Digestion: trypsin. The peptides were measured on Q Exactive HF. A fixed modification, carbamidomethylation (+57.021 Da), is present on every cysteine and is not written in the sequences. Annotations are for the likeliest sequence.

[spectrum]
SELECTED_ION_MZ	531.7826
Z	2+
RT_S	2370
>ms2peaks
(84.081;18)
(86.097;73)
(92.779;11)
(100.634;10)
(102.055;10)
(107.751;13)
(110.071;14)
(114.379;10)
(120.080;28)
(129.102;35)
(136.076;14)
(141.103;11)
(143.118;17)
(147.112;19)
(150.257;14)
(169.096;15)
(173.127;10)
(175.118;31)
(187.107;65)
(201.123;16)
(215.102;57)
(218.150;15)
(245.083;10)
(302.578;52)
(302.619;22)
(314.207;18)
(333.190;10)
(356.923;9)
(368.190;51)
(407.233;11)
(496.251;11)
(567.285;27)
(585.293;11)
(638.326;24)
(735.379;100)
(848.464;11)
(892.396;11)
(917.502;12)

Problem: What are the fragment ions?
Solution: y1 (175.118) | y3 (333.190) | y4 (496.251) | y5 (567.285) | y6 (638.326) | y7 (735.379) | y7++ (368.190) | y8 (848.464) | b2 (215.102) | b4-H2O (407.233) | a2 (187.107) | int. PA-CO (141.103) | int. PA (169.096) | Imm-L/I (86.097) | Imm-Y (136.076)

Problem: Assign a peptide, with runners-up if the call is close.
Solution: {"DVLPAAYSAR": "almost certain"}

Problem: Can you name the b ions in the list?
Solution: b2.

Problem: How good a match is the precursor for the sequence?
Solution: Referenced to the computed m/z of 531.7826, the error is +0.1 ppm.

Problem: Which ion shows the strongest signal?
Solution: The identity of the m/z 735.379 peak is y7: the last 7 residues (PAAYSAR), charge 1+.